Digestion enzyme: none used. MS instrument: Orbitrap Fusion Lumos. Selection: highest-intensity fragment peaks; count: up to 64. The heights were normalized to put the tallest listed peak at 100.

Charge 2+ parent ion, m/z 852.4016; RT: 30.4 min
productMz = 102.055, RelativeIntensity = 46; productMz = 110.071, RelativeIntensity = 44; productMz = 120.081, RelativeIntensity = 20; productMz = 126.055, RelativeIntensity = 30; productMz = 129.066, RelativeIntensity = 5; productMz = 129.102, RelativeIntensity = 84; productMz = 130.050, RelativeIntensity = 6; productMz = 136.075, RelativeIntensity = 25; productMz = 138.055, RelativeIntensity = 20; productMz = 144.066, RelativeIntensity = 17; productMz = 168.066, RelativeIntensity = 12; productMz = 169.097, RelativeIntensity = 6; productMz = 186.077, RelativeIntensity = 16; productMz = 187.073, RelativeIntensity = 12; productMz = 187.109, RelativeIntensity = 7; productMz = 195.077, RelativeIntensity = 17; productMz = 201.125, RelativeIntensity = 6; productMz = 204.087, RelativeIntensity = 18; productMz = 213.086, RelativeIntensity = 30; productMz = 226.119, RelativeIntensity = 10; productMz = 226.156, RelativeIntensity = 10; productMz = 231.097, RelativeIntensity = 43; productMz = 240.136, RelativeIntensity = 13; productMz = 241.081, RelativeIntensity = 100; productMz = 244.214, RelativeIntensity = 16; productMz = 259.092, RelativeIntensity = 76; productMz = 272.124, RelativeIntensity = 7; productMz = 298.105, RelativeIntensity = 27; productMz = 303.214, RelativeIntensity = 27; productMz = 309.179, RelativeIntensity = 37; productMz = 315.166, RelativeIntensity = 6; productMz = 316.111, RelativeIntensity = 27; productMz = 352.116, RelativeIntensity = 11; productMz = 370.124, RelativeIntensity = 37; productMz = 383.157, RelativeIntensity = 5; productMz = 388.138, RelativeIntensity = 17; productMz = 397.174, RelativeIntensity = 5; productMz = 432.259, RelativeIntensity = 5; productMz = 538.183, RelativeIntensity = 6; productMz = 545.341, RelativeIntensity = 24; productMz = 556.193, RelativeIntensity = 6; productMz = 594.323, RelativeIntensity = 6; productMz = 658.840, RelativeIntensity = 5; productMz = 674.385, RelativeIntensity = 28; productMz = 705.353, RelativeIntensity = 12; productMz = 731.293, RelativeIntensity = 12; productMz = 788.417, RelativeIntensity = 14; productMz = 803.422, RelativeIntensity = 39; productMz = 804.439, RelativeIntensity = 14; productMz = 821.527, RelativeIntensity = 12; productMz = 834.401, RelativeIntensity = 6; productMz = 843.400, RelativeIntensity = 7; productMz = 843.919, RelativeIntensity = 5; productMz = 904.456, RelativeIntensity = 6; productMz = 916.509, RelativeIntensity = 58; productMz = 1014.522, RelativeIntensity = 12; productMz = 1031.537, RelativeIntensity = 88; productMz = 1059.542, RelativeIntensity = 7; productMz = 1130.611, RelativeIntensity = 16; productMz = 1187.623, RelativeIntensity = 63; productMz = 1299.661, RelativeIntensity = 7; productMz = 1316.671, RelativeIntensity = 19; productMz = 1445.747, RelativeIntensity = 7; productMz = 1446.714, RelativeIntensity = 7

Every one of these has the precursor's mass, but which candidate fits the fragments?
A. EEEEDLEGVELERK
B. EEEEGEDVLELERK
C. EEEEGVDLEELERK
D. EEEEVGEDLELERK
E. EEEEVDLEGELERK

(C)

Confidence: very strong
Peak identities:
303.214: y2
432.259: y3
545.341: y4
674.385: y5
803.422: y6
916.509: y7
1031.537: y8
1130.611: y9
1187.623: y10
594.323: y10^2+
1316.671: y11
658.840: y11^2+
259.092: b2
388.138: b3
129.102: y1-18
1014.522: y8-17
1299.661: y11-17
241.081: b2-18
370.124: b3-18
556.193: b5-18
102.055: a1
231.097: a2
843.400: p-18^2+
187.073: int EG
272.124: int GVD